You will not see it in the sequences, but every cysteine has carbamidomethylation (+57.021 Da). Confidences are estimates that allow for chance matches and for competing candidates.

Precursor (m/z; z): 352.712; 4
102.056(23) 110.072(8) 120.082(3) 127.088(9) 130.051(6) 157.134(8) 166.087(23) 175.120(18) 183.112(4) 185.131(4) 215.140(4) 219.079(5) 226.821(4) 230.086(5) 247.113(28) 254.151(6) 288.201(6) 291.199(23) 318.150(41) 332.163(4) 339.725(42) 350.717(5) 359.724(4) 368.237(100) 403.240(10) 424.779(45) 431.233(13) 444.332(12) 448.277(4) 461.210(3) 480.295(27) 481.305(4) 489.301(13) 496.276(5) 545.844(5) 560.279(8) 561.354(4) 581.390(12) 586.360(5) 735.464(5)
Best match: VM[+15.9949]ALELGPHK[+28.0313]IR
How sure: probable
Elemental formula: C63H110N18O16S | Monoisotopic mass: 1406.8068 Da | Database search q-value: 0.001 | From protein: L-xylulose reductase (DCXR, Q7Z4W1) | Protein's organism: Homo sapiens | Precursor neutral mass: 1406.819 Da
Peak assignments:
102.056(23)[E immonium] 110.072(8)[H immonium] 120.082(3)[unknown] 127.088(9)[unknown] 130.051(6)[unknown] 157.134(8)[int. AL-CO] 166.087(23)[unknown] 175.120(18)[y1] 183.112(4)[b2-CH4SO] 185.131(4)[int. AL] 215.140(4)[unknown] 219.079(5)[int. M[+15.9949]A] 226.821(4)[y5^3] 230.086(5)[unknown] 247.113(28)[b2] 254.151(6)[b3-CH4SO] 288.201(6)[y2] 291.199(23)[y4^2] 318.150(41)[b3] 332.163(4)[int. M[+15.9949]AL] 339.725(42)[y5^2] 350.717(5)[unknown] 359.724(4)[y6-NH3^2] 368.237(100)[y6^2] 403.240(10)[a4] 424.779(45)[y7^2] 431.233(13)[b4] 444.332(12)[y3] 448.277(4)[unknown] 461.210(3)[int. M[+15.9949]ALE] 480.295(27)[y8-H2O^2] 481.305(4)[unknown] 489.301(13)[y8^2] 496.276(5)[b5-CH4SO] 545.844(5)[y9^2] 560.279(8)[b5] 561.354(4)[unknown] 581.390(12)[y4] 586.360(5)[unknown] 735.464(5)[y6]

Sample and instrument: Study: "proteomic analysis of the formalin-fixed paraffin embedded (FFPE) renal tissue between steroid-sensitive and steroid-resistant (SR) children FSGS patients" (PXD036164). The origin of the sample is Homo sapiens. Digestion protease: trypsin. The spectra come from Q Exactive HF, and fragmentation was by HCD.